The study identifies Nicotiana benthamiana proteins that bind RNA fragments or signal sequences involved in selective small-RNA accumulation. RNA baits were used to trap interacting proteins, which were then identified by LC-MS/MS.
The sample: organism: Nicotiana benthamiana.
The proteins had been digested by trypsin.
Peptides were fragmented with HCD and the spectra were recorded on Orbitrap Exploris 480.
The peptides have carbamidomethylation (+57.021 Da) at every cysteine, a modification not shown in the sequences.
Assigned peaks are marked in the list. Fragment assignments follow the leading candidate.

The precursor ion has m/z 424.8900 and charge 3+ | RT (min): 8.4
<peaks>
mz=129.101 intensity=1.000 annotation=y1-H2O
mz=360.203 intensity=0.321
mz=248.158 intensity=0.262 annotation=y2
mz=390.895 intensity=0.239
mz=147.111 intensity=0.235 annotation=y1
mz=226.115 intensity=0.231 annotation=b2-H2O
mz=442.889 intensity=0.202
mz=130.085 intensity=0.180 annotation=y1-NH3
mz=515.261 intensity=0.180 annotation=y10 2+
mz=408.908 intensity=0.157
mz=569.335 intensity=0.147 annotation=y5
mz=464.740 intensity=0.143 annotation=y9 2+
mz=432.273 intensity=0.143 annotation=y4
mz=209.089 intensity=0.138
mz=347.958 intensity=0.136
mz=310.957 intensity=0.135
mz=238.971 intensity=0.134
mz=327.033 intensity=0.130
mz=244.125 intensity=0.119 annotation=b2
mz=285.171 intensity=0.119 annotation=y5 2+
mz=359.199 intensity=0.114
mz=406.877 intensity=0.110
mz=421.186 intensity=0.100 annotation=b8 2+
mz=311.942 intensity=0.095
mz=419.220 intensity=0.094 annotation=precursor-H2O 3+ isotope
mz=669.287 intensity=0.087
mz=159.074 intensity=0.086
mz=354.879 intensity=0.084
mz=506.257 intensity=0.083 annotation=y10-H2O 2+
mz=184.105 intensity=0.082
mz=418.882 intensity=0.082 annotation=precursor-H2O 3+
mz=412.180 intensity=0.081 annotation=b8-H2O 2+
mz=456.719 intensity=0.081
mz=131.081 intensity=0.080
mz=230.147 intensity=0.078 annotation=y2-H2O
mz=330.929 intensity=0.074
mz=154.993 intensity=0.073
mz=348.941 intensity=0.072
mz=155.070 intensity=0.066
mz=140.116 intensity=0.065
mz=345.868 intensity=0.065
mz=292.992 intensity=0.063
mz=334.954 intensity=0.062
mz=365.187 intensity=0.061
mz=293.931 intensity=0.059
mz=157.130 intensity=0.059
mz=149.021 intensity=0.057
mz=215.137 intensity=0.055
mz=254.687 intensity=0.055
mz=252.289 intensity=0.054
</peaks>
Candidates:
- DKTGSSQHAITK - 99%
Modifications: none
Elemental formula: C52H89N17O20
Error: +0.9 ppm
Intensity explained: 49%
Neutral mass: 1271.648 Da
Order not fixed by the main ion series: D1-K2, G4-Q7, A9-I10